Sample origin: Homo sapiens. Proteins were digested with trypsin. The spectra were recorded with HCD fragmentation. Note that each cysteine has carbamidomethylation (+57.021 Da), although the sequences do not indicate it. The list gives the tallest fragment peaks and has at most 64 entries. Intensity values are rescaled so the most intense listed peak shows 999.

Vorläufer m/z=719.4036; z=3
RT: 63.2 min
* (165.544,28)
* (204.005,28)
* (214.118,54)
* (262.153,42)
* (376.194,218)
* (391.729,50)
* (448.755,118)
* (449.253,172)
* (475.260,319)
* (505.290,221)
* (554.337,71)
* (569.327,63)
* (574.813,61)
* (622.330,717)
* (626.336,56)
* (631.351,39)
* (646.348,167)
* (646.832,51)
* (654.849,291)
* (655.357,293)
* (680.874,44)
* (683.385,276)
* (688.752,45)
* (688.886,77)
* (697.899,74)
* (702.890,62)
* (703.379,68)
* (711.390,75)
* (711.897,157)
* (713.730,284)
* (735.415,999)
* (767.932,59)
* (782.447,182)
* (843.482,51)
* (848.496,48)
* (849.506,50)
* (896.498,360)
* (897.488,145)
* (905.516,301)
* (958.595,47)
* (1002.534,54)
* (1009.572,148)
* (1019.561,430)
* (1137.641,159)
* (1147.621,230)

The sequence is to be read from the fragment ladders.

Given a precursor m/z of 719.4036 and a charge of 3+, the neutral mass equals 2155.189 Da.

y ladder (C-terminus first), start = water + proton (19.018):
y2 262.153: +243.135 = a gap that could be D + K, or R + S
y3 376.194: +114.041 = N
y4 475.260: +99.066 = V
y5 622.330: +147.070 = F
y6 735.415: +113.085 = L/I
y7 848.496: +113.081 = L/I
y8 905.516: +57.020 = G
y9 1019.561: +114.045 = N
y10 1147.621: +128.060 = Q
MH+ exceeds the last y ion by 1008.58, corresponding to a stretch that the mass alone does not identify

Start at 1.007 (a proton) and follow the b series from the N-terminus:
b ion 554.337: +553.330 = a stretch that the mass alone does not identify
b ion 683.385: +129.048 = E
b ion 782.447: +99.062 = V
b ion 896.498: +114.051 = N
b ion 1009.572: +113.074 = L/I
b ion 1137.641: +128.069 = Q

Putting the steps together: [553.330]EVNLQNGLLFVN[243.135]. This is not a full sequence. Leu and Ile weigh the same, so both are written L.

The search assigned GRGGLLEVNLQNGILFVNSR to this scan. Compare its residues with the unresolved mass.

- GRGGLL: calculated 553.334, observed 553.330
- SR: calculated 243.133, observed 243.135
Whole peptide: calculated 2155.186 Da, measured 2155.189.

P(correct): 0.99
Peaks accounted for:
735.415,y(6)
622.330,y(5)
1019.561,y(9)
896.498,b(9)
475.260,y(4)
905.516,y(8)
654.849,b(13)²⁺
713.730,precursor-NH3³⁺
683.385,b(7)
1147.621,y(10)
505.290,b(10)²⁺
376.194,y(3)
782.447,b(8)
646.348,b(13)-NH3²⁺
1137.641,b(11)
1009.572,b(10)
448.755,b(9)²⁺
711.390,b(14)²⁺
554.337,b(6)
569.327,b(11)²⁺
702.890,b(14)-NH3²⁺
767.932,b(15)²⁺
626.336,b(12)²⁺
214.118,internal VN
1002.534,y(9)-NH3
849.506,y(7) isotope
391.729,b(8)²⁺
848.496,y(7)
262.153,y(2)